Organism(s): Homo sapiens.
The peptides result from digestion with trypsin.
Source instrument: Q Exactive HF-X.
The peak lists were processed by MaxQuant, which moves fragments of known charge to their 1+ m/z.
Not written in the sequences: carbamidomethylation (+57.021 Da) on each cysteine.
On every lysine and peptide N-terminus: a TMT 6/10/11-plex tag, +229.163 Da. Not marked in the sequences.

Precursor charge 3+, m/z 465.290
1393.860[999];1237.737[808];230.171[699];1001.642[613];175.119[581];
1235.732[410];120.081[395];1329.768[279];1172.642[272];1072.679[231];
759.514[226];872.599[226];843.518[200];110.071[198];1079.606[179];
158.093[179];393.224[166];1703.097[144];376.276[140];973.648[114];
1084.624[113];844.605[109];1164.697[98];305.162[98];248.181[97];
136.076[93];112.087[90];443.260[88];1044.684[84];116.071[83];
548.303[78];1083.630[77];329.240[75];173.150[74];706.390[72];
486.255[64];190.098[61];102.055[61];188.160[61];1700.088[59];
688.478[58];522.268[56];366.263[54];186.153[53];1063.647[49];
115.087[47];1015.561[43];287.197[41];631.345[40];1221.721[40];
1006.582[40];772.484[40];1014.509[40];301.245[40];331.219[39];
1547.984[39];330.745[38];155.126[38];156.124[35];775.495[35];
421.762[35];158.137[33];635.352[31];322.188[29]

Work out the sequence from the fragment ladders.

With m/z 465.290 and charge 3+, the precursor has a neutral mass of 1392.848 Da.

Take water plus a proton (19.018) as the start and read the y series from the C-terminus:
y1 175.119: +156.101 = R
y2 322.188: +147.069 = F
y3 393.224: +71.036 = A
y4 522.268: +129.044 = E
y5 635.352: +113.084 = L/I
y6 706.390: +71.038 = A
y7 1063.647: +357.257 = K(+229.16)
Taking the last y ion from MH+ leaves 330.21 = T with the terminal +229.16

The b-ion series, read from the N-terminus, with a start of 1.007 (one proton):
b1 331.219: +330.212 = T with the terminal +229.16
b2 688.478: +357.259 = K(+229.16)
b3 759.514: +71.036 = A
b4 872.599: +113.085 = L/I
b5 1001.642: +129.043 = E
b6 1072.679: +71.037 = A
Last b ion to MH+ minus water: 303.17 = a mass that would fit F + R

We match the spectrum to TKAIEAFR, calculated mass 1392.849 Da. The ladders do not distinguish L from I.

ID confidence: almost certain
Matched peaks:
102.055  imm E
112.087  imm R-NH3
120.081  imm F
158.093  y1-NH3
175.119  y1
230.171  whole tag
305.162  y2-NH3
322.188  y2
331.219  b1
393.224  y3
522.268  y4
635.352  y5
688.478  b2
706.390  y6
759.514  b3
844.605  a4
872.599  b4
973.648  a5
1001.642  b5
1044.684  a6
1063.647  y7
1072.679  b6
1393.860  prec